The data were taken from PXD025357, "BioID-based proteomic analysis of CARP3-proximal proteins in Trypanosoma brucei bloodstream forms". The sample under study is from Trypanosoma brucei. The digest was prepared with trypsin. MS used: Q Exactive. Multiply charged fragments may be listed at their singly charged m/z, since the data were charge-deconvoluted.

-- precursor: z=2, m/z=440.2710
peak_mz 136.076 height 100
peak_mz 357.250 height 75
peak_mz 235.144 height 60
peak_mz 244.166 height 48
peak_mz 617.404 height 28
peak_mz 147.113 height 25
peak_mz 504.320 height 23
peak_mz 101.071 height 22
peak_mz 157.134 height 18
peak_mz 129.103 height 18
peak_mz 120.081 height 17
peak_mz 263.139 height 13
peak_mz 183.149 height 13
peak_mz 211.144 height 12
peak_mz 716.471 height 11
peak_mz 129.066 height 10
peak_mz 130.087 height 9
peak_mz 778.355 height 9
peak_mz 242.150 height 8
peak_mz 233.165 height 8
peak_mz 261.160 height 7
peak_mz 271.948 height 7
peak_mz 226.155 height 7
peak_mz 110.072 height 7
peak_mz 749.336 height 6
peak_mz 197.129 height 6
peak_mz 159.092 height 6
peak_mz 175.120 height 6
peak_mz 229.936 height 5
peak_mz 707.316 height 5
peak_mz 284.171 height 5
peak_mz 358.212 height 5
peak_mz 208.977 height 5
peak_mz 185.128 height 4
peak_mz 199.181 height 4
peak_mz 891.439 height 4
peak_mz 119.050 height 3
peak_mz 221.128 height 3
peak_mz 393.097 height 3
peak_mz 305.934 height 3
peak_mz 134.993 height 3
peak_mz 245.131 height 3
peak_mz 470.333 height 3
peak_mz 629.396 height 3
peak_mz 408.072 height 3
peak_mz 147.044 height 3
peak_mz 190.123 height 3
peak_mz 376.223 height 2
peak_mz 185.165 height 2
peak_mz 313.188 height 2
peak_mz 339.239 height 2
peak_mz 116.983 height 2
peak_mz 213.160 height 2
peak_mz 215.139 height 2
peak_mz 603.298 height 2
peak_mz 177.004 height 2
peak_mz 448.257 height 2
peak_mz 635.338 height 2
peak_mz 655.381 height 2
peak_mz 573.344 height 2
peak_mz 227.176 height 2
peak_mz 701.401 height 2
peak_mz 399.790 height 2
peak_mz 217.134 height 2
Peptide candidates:
- YVIFPIK (prob. 0.95)
Precursor mass error: +1.0 ppm; Intensity explained: 64%; Bonds covered: 5 of 6; Protein: Ribonucleoside-diphosphate reductase small chain (RNR2, O15910); Position in protein: 27-33; Protein's organism: Trypanosoma brucei; Order not fixed by the main ion series: P5-I6
Matched peaks:
120.081,imm. F
129.103,y(1)-H2O+
130.087,y(1)-NH3+
136.076,imm. Y
147.113,y(1)+
183.149,int. PI-CO
185.165,int. VI-CO
211.144,int. PI
213.160,int. VI
233.165,int. IF-CO
235.144,a(2)+
245.131,b(2)-H2O+
261.160,int. IF
263.139,b(2)+
339.239,y(3)-H2O+
357.250,y(3)+
358.212,b(3)-H2O+
376.223,b(3)+
504.320,y(4)+
617.404,y(5)+
716.471,y(6)+